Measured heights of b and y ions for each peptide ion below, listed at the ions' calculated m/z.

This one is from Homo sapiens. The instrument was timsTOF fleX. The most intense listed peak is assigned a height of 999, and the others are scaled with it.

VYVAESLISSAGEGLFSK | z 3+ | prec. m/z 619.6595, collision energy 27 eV
[263.139,199] [b2]
[381.213,220] [y3]
[433.245,394] [b4]
[448.230,436] [y9^2]
[548.288,178] [y11^2]
[551.319,288] [y5]
[562.287,216] [b5]
[649.319,356] [b6]
[680.361,288] [y6]
[737.383,999] [y7]
[762.403,419] [b7]
[797.920,406] [y16^2]
[808.420,135] [y8]
[875.487,279] [b8]
[895.452,161] [y9]
[962.519,97] [b9]
[982.484,296] [y10]
[1095.568,326] [y11]
[1177.610,271] [b12]
[1208.652,305] [y12]

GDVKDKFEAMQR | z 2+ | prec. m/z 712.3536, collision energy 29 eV
[400.219,754] [b4]
[434.218,460] [y3]
[505.255,509] [y4]
[634.298,685] [y5]
[781.366,607] [y6]
[909.461,666] [y7]
[1024.488,999] [y8]

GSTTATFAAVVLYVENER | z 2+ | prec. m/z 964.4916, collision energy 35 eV
[418.193,632] [b5]
[418.204,266] [y3]
[519.241,376] [b6]
[547.247,999] [y4]
[646.315,532] [y5]
[666.309,247] [b7]
[737.346,220] [b8]
[808.384,596] [b9]
[809.379,733] [y6]
[907.452,697] [b10]
[922.463,522] [y7]
[1006.520,275] [b11]
[1021.531,284] [y8]
[1119.604,559] [b12]
[1120.600,788] [y9]
[1191.637,321] [y10]
[1262.674,568] [y11]
[1282.668,440] [b13]
[1381.736,385] [b14]
[1510.779,101] [b15]

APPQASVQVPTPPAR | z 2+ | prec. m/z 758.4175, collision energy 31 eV
[440.262,615] [y4]
[638.362,999] [y6]
[651.346,395] [b7]
[865.489,571] [y8]
[1347.738,428] [y13]

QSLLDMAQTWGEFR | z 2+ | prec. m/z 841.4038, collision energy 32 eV
[322.187,435] [y2]
[329.182,890] [b3]
[442.266,465] [b4]
[451.230,504] [y3]
[508.251,495] [y4]
[557.293,831] [b5]
[688.333,475] [b6]
[694.331,999] [y5]
[759.371,534] [b7]
[795.378,445] [y6]
[887.429,485] [b8]
[923.437,267] [y7]
[988.477,228] [b9]
[994.474,702] [y8]
[1125.515,415] [y9]
[1174.556,781] [b10]
[1231.578,425] [b11]
[1240.542,465] [y10]
[1353.626,841] [y11]

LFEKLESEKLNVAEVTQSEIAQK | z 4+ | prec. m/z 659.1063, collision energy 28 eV
[459.293,784] [y4]
[502.275,523] [y9^2]
[588.335,560] [y5]
[675.367,821] [y6]
[715.898,579] [b12^2]
[751.417,654] [b13^2]
[803.426,196] [y7]
[815.938,999] [b14^2]
[865.472,458] [b15^2]
[904.473,504] [y8]
[980.025,224] [b17^2]

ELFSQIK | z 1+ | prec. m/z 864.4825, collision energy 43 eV
[388.255,812] [y3]
[475.287,749] [y4]
[477.234,712] [b4]
[605.293,387] [b5]
[622.356,999] [y5]
[718.377,649] [b6]
[735.440,649] [y6]